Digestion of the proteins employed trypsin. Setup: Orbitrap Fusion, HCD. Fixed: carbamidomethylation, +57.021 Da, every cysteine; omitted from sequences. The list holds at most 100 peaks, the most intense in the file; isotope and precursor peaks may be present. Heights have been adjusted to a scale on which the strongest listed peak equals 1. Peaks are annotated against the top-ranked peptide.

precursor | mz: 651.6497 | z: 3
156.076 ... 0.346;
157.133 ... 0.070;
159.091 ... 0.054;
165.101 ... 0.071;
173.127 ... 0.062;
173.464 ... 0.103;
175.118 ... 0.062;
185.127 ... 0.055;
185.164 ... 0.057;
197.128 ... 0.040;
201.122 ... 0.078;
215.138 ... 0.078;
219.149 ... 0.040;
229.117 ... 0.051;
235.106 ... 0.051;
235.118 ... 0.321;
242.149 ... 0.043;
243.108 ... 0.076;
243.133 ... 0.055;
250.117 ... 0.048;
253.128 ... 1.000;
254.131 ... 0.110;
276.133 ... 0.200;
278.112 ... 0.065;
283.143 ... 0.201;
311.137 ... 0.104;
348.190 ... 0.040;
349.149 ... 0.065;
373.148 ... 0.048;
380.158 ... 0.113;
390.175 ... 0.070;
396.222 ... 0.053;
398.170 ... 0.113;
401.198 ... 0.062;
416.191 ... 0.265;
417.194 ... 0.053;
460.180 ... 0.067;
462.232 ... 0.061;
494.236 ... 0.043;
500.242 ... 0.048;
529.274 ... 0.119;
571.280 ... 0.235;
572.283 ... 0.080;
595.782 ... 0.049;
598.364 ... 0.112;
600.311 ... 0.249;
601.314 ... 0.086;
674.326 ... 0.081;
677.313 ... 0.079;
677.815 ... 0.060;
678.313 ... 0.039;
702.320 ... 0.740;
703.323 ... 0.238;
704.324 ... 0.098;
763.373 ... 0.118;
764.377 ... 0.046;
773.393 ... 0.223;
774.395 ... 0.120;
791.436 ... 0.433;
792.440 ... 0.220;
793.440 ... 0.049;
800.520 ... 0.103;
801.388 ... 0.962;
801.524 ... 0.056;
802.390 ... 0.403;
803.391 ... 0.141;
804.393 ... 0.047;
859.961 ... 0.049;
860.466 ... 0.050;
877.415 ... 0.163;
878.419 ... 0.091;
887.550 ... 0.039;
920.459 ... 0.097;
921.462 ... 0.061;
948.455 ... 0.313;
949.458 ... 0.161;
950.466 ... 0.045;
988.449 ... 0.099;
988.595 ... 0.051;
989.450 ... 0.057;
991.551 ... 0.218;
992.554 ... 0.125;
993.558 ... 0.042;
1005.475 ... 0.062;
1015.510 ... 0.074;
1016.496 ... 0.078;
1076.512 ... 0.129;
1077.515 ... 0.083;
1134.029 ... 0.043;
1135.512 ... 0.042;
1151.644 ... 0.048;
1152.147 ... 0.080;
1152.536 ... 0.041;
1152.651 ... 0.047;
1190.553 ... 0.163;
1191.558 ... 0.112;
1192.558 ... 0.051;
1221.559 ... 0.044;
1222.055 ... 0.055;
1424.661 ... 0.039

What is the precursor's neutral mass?
1951.927 Da = 3 × (m/z − 1.00728).

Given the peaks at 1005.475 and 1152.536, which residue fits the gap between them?
The difference is 147.061, which corresponds to phenylalanine (F), residue mass 147.068.

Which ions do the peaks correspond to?
- y1, 156.08
- int. IA-28, 157.13
- int. IA, 185.13
- int. DI-28, 201.12
- int. DI, 229.12
- int. YA, 235.11
- y2-18, 235.12
- int. QN, 243.11
- int. NY-28, 250.12
- y2, 253.13
- y2 M+1, 254.13
- int. FQ, 276.13
- int. NY, 278.11
- int. YAL, 348.19
- int. NYA, 349.15
- int. FQN, 390.18
- b7^2, 401.20
- y3, 416.19
- y3 M+1, 417.19
- int. NYAL, 462.23
- b4, 500.24
- y4, 529.27
- b5, 571.28
- b5 M+1, 572.28
- b10^2, 595.78
- y5, 600.31
- y5 M+1, 601.31
- a6, 674.33
- b11^2, 677.31
- b11^2 M+1, 677.82
- b11^2 M+2, 678.31
- b6, 702.32
- b6 M+1, 703.32
- b6 M+2, 704.32
- y6, 763.37
- y6 M+1, 764.38
- a7, 773.39
- a7 M+1, 774.40
- b7, 801.39
- b7 M+1, 802.39
- b7 M+2, 803.39
- b7 M+3, 804.39
- y7, 877.42
- y7 M+1, 878.42
- a8, 920.46
- a8 M+1, 921.46
- b8, 948.46
- b8 M+1, 949.46
- b8 M+2, 950.47
- y8-17, 988.45
- y8-17 M+1, 989.45
- y8, 1005.48
- b9, 1076.51
- b9 M+1, 1077.52
- y9-17, 1135.51
- y9, 1152.54
- b10, 1190.55
- b10 M+1, 1191.56
- b10 M+2, 1192.56
- b12, 1424.66

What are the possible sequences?
DRDIAMVFQNYALYPH, probability 99%

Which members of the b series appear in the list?
b4, b5, b6, b7, b8, b9, b10, b11 and b12.

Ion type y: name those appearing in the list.
y1, y2, y3, y4, y5, y6, y7, y8 and y9.

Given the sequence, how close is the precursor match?
The theoretical value, m/z 651.6490, yields a relative error of +1.1 ppm.

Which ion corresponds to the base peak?
Ion y2 is the peak at m/z 253.128: the last 2 residues (PH), charge 1+.